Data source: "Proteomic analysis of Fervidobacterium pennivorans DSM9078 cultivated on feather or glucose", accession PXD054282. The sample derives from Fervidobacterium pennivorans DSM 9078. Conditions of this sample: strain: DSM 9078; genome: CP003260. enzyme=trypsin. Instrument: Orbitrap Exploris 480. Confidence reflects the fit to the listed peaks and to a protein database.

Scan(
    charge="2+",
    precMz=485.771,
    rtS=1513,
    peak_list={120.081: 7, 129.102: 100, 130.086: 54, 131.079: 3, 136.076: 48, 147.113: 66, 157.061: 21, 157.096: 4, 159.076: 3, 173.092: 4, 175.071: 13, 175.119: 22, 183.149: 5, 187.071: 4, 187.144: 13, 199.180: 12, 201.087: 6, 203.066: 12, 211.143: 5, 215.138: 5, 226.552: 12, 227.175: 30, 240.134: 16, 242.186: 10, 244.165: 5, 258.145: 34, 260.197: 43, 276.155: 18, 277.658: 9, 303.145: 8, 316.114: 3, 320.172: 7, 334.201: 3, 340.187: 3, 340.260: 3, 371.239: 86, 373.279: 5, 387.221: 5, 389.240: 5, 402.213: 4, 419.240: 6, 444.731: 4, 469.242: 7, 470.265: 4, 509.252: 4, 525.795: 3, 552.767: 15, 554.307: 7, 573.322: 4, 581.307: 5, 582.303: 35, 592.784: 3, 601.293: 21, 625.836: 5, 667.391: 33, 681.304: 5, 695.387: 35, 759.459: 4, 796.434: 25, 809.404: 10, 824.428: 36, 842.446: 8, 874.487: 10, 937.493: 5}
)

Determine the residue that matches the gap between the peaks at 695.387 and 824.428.
It works out to 129.041, which fits glutamate (E) (residue mass 129.043).

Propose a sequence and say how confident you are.
YRVYIEK (0.99)

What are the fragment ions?
y1 at 147.113, y2 at 276.155, y3 at 389.240, b2 at 320.172, b3 at 419.240, b4 at 582.303, b5 at 695.387, b6 at 824.428, y1-H2O at 129.102, y1-NH3 at 130.086, y2-H2O at 258.145, b2-NH3 at 303.145, b3-NH3 at 402.213, a4 at 554.307, a5 at 667.391, a6 at 796.434, Y immonium at 136.076

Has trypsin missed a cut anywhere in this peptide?
Number missed: 1, directly after R2.

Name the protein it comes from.
Adenylate kinase (adk, H9UD76), residues 172 to 178.

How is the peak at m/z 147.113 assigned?
What appears at m/z 147.113 is y1, namely the last residue (K), charge 1+.

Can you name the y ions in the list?
y1, y2 and y3.